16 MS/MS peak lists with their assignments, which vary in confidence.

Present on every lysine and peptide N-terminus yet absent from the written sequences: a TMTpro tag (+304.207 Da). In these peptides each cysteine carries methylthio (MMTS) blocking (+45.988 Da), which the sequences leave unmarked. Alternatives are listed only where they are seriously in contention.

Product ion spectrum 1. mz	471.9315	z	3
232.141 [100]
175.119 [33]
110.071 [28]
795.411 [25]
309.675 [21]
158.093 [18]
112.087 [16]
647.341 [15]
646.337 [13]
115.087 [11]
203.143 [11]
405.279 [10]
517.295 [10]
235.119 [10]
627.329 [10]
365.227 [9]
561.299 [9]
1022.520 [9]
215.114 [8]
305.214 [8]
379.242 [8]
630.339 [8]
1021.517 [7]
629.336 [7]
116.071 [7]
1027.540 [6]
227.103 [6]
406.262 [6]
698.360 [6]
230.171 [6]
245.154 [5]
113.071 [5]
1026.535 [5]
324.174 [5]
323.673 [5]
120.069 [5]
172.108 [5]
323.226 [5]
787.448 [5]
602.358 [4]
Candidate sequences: {"ASRPHTLDGR": "99%"}
Precursor error: -5.8 ppm; Protein: DAZ-associated protein 1 (DAZAP1, Q96EP5); Protein positions: 69-78; Taxon: Homo sapiens
Labelled peaks: immonium H (110.07) | immonium R-NH3 (112.09) | y1-NH3 (158.09) | y1 (175.12) | y2-NH3 (215.11) | y2 (232.14) | PH internal (235.12) | cleaved tag (305.21) | y5 (561.30) | b3-NH3 (602.36) | y6 (698.36) | y7 (795.41) | y9-NH3 (1021.52) | y9-NH3 M+1 (1022.52)

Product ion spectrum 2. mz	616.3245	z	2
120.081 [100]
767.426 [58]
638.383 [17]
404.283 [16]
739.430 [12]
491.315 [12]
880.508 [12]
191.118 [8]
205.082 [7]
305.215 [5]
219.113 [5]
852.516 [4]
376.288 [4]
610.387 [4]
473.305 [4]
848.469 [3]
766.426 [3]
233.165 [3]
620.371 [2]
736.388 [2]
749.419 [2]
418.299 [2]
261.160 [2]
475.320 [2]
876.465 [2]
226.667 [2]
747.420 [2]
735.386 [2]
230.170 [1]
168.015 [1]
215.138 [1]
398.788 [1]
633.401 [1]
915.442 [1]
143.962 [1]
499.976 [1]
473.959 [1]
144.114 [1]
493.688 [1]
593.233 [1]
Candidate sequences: {"VSFELFAD": "99%"}
Precursor error: -9.1 ppm; Protein: Peptidyl-prolyl cis-trans isomerase A (PPIA, P62937); Protein positions: 20-27; Taxon: Homo sapiens
Labelled peaks: immonium F (120.08) | FA-CO internal (191.12) | y2 (205.08) | FA internal (219.11) | LF-CO internal (233.17) | LF internal (261.16) | cleaved tag (305.22) | a1 (376.29) | b1 (404.28) | b2-H2O (473.31) | b2 (491.32) | a3 (610.39) | b3-H2O (620.37) | b3 (638.38) | a4 (739.43) | b4-H2O (749.42) | b4 (767.43) | a5 (852.52) | b5 (880.51)

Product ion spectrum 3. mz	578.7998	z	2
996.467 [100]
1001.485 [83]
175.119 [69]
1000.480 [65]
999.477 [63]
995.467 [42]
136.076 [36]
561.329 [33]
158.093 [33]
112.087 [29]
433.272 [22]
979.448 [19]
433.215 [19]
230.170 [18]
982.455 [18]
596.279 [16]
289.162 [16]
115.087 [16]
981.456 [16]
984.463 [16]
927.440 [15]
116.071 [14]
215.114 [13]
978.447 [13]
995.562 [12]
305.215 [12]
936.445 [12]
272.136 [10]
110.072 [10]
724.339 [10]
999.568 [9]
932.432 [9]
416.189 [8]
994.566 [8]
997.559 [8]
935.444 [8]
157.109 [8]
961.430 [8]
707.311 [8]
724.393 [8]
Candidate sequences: {"QQYGSGGR": "99%"}
Precursor error: -9.2 ppm; Protein: Heterogeneous nuclear ribonucleoprotein A/B (HNRNPAB, Q99729); Protein positions: 238-245; Taxon: Homo sapiens
Labelled peaks: immonium R-NH3 (112.09) | immonium Y (136.08) | y1-H2O (157.11) | y1-NH3 (158.09) | y1 (175.12) | y2-NH3 (215.11) | y3-NH3 (272.14) | y3 (289.16) | cleaved tag (305.22) | y5-NH3 (416.19) | y5 (433.22) | b1 (433.27) | b2 (561.33) | y6 (596.28) | y7-NH3 (707.31) | y7 (724.34) | b3 (724.39)

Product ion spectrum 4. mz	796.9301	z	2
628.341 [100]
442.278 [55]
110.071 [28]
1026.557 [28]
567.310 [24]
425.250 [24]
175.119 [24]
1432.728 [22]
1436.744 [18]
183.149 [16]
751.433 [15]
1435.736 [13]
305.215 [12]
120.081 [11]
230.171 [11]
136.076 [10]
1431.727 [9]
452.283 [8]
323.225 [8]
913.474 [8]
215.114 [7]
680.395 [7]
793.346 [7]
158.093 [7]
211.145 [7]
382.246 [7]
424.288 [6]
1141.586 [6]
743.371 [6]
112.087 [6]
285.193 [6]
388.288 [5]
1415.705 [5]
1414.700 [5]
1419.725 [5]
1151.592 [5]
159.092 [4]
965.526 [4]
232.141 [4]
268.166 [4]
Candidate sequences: {"FDIAVDGEPLGR": "99%"}
Precursor error: -4.7 ppm; Protein: Peptidyl-prolyl cis-trans isomerase A (PPIA, P62937); Protein positions: 8-19; Taxon: Homo sapiens
Labelled peaks: immonium R-NH3 (112.09) | immonium F (120.08) | y1-NH3 (158.09) | y1 (175.12) | PL-CO internal (183.15) | PL internal (211.15) | y2-NH3 (215.11) | y2 (232.14) | PLG internal (268.17) | cleaved tag (305.22) | a1 (424.29) | y4-NH3 (425.25) | y4 (442.28) | b1 (452.28) | b2 (567.31) | y6 (628.34) | b3 (680.40) | y7 (743.37) | b4 (751.43) | y9 (913.47) | b6 (965.53) | y10 (1026.56) | y11 (1141.59) | b8 (1151.59)

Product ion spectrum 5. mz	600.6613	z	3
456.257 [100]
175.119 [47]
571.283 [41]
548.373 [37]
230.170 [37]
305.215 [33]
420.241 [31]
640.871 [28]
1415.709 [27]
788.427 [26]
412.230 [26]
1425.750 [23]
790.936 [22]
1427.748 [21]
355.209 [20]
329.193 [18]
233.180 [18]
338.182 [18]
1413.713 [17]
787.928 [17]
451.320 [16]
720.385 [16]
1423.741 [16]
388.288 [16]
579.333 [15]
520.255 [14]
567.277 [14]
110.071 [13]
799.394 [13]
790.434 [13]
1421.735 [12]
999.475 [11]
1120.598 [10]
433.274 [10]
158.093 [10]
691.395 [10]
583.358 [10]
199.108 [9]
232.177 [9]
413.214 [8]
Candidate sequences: {"KAELDDTPM[Oxidation]R": "65%", "something else": "35%"}
Labelled peaks: y1-NH3 (158.09) | y1 (175.12) | cleaved tag (305.22) | y3-CH4SO (355.21) | y4-CH4SO (456.26) | y4 (520.26) | y5-CH4SO (571.28) | parent-CH4SO^3+ (579.33) | b5^2+ (583.36) | b6^2+ (640.87) | b7^2+ (691.40) | y7-CH4SO (799.39) | y9-CH4SO (999.48)

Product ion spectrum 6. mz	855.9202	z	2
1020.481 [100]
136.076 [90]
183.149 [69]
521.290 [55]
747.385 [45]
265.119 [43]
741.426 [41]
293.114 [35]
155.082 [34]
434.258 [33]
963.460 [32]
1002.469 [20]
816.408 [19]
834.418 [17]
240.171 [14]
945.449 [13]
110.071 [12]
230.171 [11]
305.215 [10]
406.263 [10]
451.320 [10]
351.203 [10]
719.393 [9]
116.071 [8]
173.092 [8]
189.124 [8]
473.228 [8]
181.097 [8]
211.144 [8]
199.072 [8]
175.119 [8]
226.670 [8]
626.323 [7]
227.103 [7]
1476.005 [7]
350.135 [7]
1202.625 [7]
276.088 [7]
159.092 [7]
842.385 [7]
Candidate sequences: {"ESPESEGPIYEGL": "99%"}
Precursor error: -3.6 ppm; Protein: Vacuolar protein sorting-associated protein 35 (VPS35, Q96QK1); Protein positions: 782-794; Taxon: Homo sapiens
Labelled peaks: immonium Y (136.08) | GP internal (155.08) | PI-CO internal (183.15) | y2 (189.12) | PI internal (211.14) | PE internal (227.10) | YE-CO internal (265.12) | YE internal (293.11) | cleaved tag (305.22) | YEG internal (350.14) | a1 (406.26) | b1 (434.26) | b2 (521.29) | a4 (719.39) | b4 (747.39) | b5-H2O (816.41) | b5 (834.42) | b6-H2O (945.45) | b6 (963.46) | b7-H2O (1002.47) | b7 (1020.48)

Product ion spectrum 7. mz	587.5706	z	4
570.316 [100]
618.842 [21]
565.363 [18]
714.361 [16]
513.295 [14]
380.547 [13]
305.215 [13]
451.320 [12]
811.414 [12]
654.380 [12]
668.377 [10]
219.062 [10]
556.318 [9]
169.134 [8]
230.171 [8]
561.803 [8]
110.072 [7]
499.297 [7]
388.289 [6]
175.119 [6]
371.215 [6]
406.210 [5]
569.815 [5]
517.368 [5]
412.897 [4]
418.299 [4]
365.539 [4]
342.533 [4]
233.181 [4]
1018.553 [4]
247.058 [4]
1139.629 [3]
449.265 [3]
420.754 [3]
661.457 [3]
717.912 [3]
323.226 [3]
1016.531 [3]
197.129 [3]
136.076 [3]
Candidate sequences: {"RELHGQNPVVTPCNK with an M+1 precursor": "99%"}
Protein: Cleavage and polyadenylation specificity factor subunit 6 (CPSF6, Q16630); Protein positions: 147-161; Taxon: Homo sapiens
Labelled peaks: immonium H (110.07) | PV-CO internal (169.13) | PV internal (197.13) | PC-CO internal (219.06) | PC internal (247.06) | cleaved tag (305.22) | b6^3+ (342.53) | b7^3+ (380.55) | y4^2+ (406.21) | b8^3+ (412.90) | b4^2+ (420.75) | b5^2+ (449.27) | y1 (451.32) | b6^2+ (513.30) | b7-NH3^2+ (561.80) | y2 (565.36) | b7^2+ (570.32) | b8^2+ (618.84) | b9^2+ (668.38) | y3 (714.36) | b10^2+ (717.91) | y4 (811.41) | b7 (1139.63)

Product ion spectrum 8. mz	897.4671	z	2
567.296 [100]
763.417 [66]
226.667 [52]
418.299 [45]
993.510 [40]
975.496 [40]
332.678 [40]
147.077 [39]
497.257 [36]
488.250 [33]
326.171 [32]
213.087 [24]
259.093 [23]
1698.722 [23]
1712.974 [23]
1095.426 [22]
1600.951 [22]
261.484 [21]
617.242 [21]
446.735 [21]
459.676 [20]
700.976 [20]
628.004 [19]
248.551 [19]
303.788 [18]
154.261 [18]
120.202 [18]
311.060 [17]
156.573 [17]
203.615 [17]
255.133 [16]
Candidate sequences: {"ICPVETLVEEAIQ": "90%"}
Precursor error: -4.4 ppm; Protein: Enoyl-CoA hydratase, mitochondrial (ECHS1, P30084); Protein positions: 212-224; Taxon: Homo sapiens
Labelled peaks: y1 (147.08) | PVE internal (326.17) | b1 (418.30) | b2 (567.30) | b4 (763.42) | b6-H2O (975.50) | b6 (993.51)

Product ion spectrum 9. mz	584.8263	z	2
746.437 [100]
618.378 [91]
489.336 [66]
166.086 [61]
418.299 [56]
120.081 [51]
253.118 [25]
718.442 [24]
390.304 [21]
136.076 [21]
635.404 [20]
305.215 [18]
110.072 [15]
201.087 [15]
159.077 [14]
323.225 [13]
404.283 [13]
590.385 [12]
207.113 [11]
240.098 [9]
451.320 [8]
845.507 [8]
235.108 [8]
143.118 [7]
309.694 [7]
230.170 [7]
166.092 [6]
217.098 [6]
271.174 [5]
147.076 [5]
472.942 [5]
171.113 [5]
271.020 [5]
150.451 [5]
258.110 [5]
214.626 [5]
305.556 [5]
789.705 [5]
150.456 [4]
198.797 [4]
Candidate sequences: {"IAEQVASF": "99%"}
Precursor error: -6.8 ppm; Protein: Catenin alpha-1 (CTNNA1, P35221); Protein positions: 684-691; Taxon: Homo sapiens
Labelled peaks: immonium F (120.08) | VA-CO internal (143.12) | AS internal (159.08) | y1 (166.09) | VA internal (171.11) | AE internal (201.09) | y2-H2O (235.11) | EQ-H2O internal (240.10) | y2 (253.12) | EQ internal (258.11) | cleaved tag (305.22) | a1 (390.30) | b1 (418.30) | b2 (489.34) | a3 (590.39) | b3 (618.38) | a4 (718.44) | b4 (746.44) | b5 (845.51)

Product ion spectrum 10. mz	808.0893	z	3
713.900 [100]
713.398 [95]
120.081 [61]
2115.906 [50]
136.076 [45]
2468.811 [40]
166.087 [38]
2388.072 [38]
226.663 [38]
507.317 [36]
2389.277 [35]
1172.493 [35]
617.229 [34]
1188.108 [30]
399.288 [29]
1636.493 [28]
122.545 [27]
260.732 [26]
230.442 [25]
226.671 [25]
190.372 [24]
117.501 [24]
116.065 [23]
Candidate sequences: {"EKFPEADPYEIIESF": "60%", "something else": "40%"}
Labelled peaks: immonium F (120.08) | immonium Y (136.08) | y1 (166.09) | b3^2+ (507.32) | b7^2+ (713.40) | b7^2+ M+1 (713.90)

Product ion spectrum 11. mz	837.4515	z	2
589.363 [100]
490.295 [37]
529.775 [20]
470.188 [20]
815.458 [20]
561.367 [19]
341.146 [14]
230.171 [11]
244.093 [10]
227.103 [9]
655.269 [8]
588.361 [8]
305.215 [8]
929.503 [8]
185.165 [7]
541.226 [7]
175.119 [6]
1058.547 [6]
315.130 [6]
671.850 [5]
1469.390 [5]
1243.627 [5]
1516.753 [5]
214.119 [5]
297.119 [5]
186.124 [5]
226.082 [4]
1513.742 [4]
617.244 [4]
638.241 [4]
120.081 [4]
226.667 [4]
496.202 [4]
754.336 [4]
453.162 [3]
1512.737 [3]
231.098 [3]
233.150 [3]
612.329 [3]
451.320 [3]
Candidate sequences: {"GQVPENEANVVIT": "99%"}
Precursor error: -4.3 ppm; Protein: Cadherin-1 (CDH1, P12830); Protein positions: 382-394; Taxon: Homo sapiens
Labelled peaks: NV-CO internal (186.12) | NV internal (214.12) | EN-H2O internal (226.08) | PE internal (227.10) | y2 (233.15) | EN internal (244.09) | NEA-H2O internal (297.12) | cleaved tag (305.22) | NEA internal (315.13) | PEN internal (341.15) | PENE internal (470.19) | b2 (490.30) | PENEA internal (541.23) | a3 (561.37) | b3 (589.36) | PENEAN internal (655.27) | b5 (815.46) | b6 (929.50) | b7 (1058.55) | b9 (1243.63)

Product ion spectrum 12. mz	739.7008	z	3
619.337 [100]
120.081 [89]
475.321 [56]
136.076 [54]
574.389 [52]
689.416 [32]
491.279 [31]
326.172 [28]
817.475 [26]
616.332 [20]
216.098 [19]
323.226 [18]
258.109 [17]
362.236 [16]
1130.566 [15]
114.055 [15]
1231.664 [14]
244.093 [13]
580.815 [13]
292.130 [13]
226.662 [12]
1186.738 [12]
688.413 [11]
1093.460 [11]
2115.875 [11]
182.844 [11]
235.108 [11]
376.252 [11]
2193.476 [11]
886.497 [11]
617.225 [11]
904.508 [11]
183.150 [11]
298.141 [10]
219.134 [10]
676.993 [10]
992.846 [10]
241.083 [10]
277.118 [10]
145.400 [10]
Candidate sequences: {"GIVDQSQQAYQEAFEIS": "99%"}
Precursor error: -5.2 ppm; Protein: 14-3-3 protein zeta/delta (YWHAZ, P63104); Protein positions: 140-156; Taxon: Homo sapiens
Labelled peaks: immonium F (120.08) | immonium Y (136.08) | QS internal (216.10) | y2 (219.13) | AY internal (235.11) | DQ internal (244.09) | QE internal (258.11) | FE internal (277.12) | YQ internal (292.13) | b1 (362.24) | b2 (475.32) | b3 (574.39) | b4 (689.42) | b5 (817.48) | b6-H2O (886.50) | b6 (904.51) | b9 (1231.66)

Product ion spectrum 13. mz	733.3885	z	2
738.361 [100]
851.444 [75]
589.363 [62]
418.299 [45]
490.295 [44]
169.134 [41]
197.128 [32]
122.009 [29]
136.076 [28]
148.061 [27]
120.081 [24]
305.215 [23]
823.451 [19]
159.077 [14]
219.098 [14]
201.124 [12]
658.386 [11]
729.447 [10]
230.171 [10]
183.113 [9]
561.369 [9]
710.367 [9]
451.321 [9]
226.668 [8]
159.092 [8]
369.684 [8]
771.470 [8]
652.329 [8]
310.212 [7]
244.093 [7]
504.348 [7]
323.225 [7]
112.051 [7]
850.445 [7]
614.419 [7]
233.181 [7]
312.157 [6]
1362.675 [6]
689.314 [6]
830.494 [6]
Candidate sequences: {"GQVCLPVISAE": "99%"}
Precursor error: -1.1 ppm
Labelled peaks: y1 (148.06) | SA internal (159.08) | PV-CO internal (169.13) | IS-H2O internal (183.11) | PV internal (197.13) | IS internal (201.12) | y2 (219.10) | cleaved tag (305.22) | LPV internal (310.21) | b2 (490.30) | a3 (561.37) | b3 (589.36) | a4 (710.37) | b4 (738.36) | a5 (823.45) | b5 (851.44)

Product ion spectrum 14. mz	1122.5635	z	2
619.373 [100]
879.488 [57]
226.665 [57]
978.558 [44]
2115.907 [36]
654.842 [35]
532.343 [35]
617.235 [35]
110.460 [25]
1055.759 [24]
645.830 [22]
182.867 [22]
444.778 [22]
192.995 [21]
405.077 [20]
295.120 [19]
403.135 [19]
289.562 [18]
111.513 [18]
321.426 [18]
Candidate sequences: {"NLSPYVSNELLEEAFSQ": "90%"}
Precursor error: -7.0 ppm; Protein: Splicing factor, proline- and glutamine-rich (SFPQ, P23246); Protein positions: 377-393; Taxon: Homo sapiens
Labelled peaks: b2 (532.34) | b3 (619.37) | b5 (879.49) | b6 (978.56)

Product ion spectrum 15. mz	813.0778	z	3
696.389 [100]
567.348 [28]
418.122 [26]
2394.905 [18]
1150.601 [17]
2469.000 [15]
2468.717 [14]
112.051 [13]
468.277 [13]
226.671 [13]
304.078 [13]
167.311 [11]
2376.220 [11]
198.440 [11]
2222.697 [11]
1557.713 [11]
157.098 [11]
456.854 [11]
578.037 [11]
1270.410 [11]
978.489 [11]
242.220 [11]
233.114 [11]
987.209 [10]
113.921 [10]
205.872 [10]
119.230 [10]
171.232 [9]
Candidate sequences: {"YVEPIEDVPCGNIVGLVGVD": "90%"}
Precursor error: -5.1 ppm; Protein: Elongation factor 2 (EEF2, P13639); Protein positions: 457-476; Taxon: Homo sapiens
Labelled peaks: y2 (233.11) | PCG internal (304.08) | PCGN internal (418.12) | b1 (468.28) | b2 (567.35) | b3 (696.39) | b7 (1150.60)

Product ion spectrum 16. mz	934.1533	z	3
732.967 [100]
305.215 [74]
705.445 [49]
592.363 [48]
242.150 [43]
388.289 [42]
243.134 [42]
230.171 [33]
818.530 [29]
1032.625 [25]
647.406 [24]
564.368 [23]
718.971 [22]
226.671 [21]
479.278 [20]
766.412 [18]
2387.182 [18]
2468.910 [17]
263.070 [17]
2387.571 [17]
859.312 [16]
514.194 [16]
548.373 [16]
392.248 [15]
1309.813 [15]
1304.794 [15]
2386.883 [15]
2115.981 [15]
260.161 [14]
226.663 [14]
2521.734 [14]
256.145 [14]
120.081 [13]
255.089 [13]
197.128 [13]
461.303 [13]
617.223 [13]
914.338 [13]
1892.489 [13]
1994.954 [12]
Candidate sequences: {"SSILLDVKPWDDETDM[Oxidation]AQL": "90%"}
Precursor error: -4.2 ppm; Protein: Elongation factor 1-delta (EEF1D, P29692); Protein positions: 196-214; Taxon: Homo sapiens
Labelled peaks: y2-H2O (242.15) | y2-NH3 (243.13) | y2 (260.16) | cleaved tag (305.22) | b1 (392.25) | b2 (479.28) | PWDD internal (514.19) | a3 (564.37) | b3 (592.36) | DVK internal (647.41) | b4 (705.45) | b8^2+ (732.97) | b5 (818.53) | b7 (1032.63)

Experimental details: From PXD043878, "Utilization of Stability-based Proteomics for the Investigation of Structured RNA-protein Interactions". The origin of the sample is Homo sapiens. Sample conditions: strain: LNCaP; material: nuclear lysate. Digestion of the proteins employed trypsin. Acquired on Orbitrap Exploris 480 with HCD.